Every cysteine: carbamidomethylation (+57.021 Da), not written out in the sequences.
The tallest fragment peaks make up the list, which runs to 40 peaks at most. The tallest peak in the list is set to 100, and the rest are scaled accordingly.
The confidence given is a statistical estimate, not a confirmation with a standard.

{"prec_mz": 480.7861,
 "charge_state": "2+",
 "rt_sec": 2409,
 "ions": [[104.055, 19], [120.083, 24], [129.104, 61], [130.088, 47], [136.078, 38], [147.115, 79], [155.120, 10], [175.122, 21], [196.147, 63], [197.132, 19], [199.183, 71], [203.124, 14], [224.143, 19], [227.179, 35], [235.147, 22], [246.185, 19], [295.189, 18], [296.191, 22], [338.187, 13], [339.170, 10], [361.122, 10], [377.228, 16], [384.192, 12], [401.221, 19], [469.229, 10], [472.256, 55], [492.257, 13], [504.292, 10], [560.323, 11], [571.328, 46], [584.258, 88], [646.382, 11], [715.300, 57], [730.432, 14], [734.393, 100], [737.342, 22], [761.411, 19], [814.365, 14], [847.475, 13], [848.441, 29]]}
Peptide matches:
  LLYVAPER, 99%
Modified residues: none; Theoretical neutral mass: 959.5440 Da; Precursor mass error: +14.2 ppm; Share of listed intensity explained: 34%; Bonds covered: 6 of 7; Residues the ladder does not order: P6-E7
Fragment assignments: 175.122 [y1]; 401.221 [y3]; 472.256 [y4]; 571.328 [y5]; 734.393 [y6]; 847.475 [y7]; 227.179 [b2]; 384.192 [y3-NH3]; 199.183 [a2]; 136.078 [immonium Y]

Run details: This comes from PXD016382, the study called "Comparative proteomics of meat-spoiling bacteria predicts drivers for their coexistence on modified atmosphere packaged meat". Recorded for this sample: material: bacterial cells; medium: meat simulation medium; time: exponential growth phase. Proteolytic enzyme: trypsin. Instrument used: Q Exactive HF-X. Fragmentation used: HCD.